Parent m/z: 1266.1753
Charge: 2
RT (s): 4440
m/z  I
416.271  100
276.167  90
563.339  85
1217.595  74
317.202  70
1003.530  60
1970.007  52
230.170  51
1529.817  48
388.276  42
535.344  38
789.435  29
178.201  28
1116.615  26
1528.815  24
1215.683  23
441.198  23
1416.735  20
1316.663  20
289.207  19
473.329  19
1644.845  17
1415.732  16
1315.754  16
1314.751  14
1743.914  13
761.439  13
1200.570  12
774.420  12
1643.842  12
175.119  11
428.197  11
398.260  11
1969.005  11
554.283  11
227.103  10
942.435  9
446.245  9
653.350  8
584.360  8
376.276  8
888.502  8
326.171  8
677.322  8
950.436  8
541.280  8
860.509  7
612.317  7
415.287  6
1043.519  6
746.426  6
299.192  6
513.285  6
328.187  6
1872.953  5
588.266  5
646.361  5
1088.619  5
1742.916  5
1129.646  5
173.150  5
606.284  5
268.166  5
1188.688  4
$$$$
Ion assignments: y(1) +R (175.119) | y(2) +T (276.167) | y(5) +NTD (606.284) | y(6) +A (677.322) | y(8) +C(cam)I (950.436) | y(11) +PGI (1217.595) | y(12) +V (1316.663) | y(13) +V (1415.732) | y(14) +I (1528.815) | y(15) +D (1643.842) | y(16) +V (1742.916) | y(18) +PE (1969.005) | b(1) +(tmt)-S (317.202) | b(2) +V (416.271) | b(3) +F (563.339) | b(5) +PE (789.435) | b(6) +V (888.502) | b(7) +D (1003.530) | b(8) +I (1116.615) | b(9) +V (1215.683) | b(10) +V (1314.751) | y(11)-NH3 (1200.570) | b(2)-H2O (398.260) | a(1) (289.207) | a(2) (388.276) | a(3) (535.344) | a(5) (761.439) | a(6) (860.509) | a(8) (1088.619) | int(PE) (227.103) | int(PGI) (268.166) | int(PEV) (326.171) | int(VDI) (328.187) | int(PGIC(cam)) (428.197) | int(PEVD) (441.198) | int(PGIC(cam)I) (541.280) | int(PEVDI) (554.283) | int(PGIC(cam)IA) (612.317) | int(PEVDIV) (653.350) | whole tag (230.170) | b(10) 13C (1315.754) | y(13) 13C (1416.735) | y(15) 13C (1644.845)
Peptide: (tmt)-SVFPEVDIVVPGIC(cam)IANTDTR (99%)
Elemental formula: C109[13C]4H184N27[15N]O35S
Error: +2.2 ppm
Bonds covered: 14 of 20
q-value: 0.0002
Organism: Mus musculus
Neutral mass: 2530.336 Da
Residues the ladder does not order: P4-E5, P11-I13, C14-I15, N17-D19

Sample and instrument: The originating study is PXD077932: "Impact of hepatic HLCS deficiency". Sample origin: Mus musculus. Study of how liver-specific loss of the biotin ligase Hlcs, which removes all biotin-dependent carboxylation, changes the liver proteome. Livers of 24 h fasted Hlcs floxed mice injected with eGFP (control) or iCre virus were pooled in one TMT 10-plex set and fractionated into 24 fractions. Conditions of this sample: run type: fraction series; material: liver; genotype: Hlcs floxed; time: 24 h fasted; tmt mix: eGFP-injected control and iCre-injected Hlcs liver knockout; fraction: 7. The peptides result from digestion with trypsin. Run on Orbitrap Fusion Lumos, fragmented with HCD.